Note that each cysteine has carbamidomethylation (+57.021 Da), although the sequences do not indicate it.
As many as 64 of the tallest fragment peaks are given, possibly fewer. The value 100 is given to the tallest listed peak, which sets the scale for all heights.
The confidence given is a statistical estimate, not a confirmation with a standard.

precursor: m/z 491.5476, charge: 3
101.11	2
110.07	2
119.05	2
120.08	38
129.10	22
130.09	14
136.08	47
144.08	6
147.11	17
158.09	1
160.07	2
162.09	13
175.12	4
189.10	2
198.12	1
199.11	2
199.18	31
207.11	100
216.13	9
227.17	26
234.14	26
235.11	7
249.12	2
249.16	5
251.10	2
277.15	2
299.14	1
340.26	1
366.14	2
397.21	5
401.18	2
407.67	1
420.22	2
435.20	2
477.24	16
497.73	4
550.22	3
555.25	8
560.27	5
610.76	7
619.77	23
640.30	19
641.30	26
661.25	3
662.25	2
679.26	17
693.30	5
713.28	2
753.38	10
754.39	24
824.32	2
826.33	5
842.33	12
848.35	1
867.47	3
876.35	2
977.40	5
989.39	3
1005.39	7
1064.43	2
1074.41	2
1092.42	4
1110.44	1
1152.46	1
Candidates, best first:
#1 SFEDRYDYYSK (almost certain)
Formula: C67H89N15O23 | Explained intensity: 56% | Bond coverage: 8 of 10 | Protein: Protein LEG1 homolog (LEG1, Q6P5S2) | Organism: Homo sapiens | Precursor neutral mass: 1471.621 Da | Order not shown by the fragments: R5-D7
Fragment annotation: 101.11 = K immonium; 120.08 = F immonium; 129.10 = y1-18; 130.09 = y1-17; 136.08 = Y immonium; 147.11 = y1; 199.11 = y3(2+); 207.11 = a2; 216.13 = y2-18; 234.14 = y2; 235.11 = b2; 251.10 = internal-YS; 397.21 = y3; 401.18 = internal-EDR; 435.20 = internal-DRY; 497.73 = y7(2+); 550.22 = internal-DRYD; 555.25 = y8(2+); 560.27 = y4; 610.76 = y9-18(2+); 619.77 = y9(2+); 693.30 = y10(2+)
Probably co-isolated: LLIYGASSR/2 at m/z 490.28, with 175.12 = y1; 227.17 = b2; 340.26 = b3; 420.22 = y4; 477.24 = y5; 640.30 = y6; 753.38 = y7

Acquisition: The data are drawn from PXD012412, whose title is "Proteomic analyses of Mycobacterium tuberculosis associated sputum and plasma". Organisms in this study: Mycobacterium tuberculosis and Homo sapiens. The sample: extract: FASP tryptic digest. Proteolysis: trypsin. Spectra were acquired by HCD fragmentation; the instrument was Q Exactive.